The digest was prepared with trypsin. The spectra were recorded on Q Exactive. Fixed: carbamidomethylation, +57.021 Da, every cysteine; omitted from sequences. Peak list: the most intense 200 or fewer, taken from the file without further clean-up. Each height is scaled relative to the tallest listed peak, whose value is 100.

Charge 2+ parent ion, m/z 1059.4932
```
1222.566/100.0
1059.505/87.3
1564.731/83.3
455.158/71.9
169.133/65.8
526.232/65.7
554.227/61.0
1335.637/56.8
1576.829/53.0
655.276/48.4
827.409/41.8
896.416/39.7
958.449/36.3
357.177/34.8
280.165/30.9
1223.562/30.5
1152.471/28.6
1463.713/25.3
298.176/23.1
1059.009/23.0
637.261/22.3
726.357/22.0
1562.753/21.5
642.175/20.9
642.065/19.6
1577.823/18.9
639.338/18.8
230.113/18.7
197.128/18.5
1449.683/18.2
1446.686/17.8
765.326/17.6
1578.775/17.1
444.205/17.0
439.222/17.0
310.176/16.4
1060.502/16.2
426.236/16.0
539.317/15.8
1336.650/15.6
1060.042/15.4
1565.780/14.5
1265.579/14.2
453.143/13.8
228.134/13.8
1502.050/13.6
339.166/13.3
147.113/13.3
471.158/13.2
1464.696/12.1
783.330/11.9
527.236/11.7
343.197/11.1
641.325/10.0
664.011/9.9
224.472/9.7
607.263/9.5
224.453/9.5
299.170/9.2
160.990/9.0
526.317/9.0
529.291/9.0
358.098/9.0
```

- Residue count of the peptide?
  A total of 18 residues.

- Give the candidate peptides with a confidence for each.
  [Gln->pyro-Glu]-QMDPVTQLYTMTSSLEYK
ID confidence: very strong, 99%

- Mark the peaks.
  147.113 = y1; 169.133 = int(PV-CO); 197.128 = int(PV); 230.113 = int(TQ); 280.165 = int(PVT-H2O); 298.176 = int(PVT); 310.176 = y2; 343.197 = int(TQL); 426.236 = int(PVTQ); 439.222 = y3; 455.158 = b4; 526.232 = a5; 527.236 = a5 13C; 539.317 = int(PVTQL); 554.227 = b5; 637.261 = b6-H2O; 639.338 = y5; 655.276 = b6; 726.357 = y6; 765.326 = b7-H2O; 783.330 = b7; 827.409 = y7; 896.416 = b8; 958.449 = y8; 1222.566 = y10; 1223.562 = y10 13C; 1335.637 = y11; 1336.650 = y11 13C; 1446.686 = y12-NH3; 1463.713 = y12; 1564.731 = y13
Further peaks fit a co-eluting peptide: SLQDIIAILGMDELSEEDK, 2+, precursor 1060.03. Ions: 444.205 = b4; 1152.471 = y10; 1449.683 = y13; 1562.753 = y14